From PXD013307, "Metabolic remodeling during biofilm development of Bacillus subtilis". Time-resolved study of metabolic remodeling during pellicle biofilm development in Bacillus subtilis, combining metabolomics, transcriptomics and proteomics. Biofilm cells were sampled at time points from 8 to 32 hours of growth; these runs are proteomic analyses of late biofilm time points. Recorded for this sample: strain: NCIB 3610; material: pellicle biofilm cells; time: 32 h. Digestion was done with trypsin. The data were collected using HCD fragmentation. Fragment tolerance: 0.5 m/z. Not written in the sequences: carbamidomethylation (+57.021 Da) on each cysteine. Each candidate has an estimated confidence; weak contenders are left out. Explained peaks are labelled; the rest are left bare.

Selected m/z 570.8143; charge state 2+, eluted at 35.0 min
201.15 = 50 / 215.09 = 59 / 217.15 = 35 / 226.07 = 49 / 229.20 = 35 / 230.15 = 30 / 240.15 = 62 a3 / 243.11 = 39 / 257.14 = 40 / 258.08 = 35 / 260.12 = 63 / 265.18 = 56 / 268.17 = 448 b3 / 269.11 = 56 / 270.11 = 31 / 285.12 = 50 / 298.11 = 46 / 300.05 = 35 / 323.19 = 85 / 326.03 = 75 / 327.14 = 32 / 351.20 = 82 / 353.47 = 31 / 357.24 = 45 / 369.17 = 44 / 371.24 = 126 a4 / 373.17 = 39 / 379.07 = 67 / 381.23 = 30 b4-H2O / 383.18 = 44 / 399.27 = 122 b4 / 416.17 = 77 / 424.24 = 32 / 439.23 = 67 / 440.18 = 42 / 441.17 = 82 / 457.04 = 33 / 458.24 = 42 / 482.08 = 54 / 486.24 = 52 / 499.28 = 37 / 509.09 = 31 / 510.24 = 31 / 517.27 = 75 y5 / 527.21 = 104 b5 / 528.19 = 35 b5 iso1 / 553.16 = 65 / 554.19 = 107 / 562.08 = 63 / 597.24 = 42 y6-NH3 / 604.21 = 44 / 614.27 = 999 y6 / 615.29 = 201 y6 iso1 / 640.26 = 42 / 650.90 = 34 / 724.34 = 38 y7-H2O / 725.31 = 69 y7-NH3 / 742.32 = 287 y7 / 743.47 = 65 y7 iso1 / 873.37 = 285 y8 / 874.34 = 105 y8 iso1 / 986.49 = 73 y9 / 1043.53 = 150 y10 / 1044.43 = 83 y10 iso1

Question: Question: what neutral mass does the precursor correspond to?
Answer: Result 1139.614 Da; calc: (m/z − 1.00728) × 2.

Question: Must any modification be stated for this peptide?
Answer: Nope.

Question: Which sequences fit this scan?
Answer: PGLMQPSLAAR, 99%

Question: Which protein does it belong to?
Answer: Alkanesulfonate monooxygenase (ssuD, P40402), residues 78 to 88.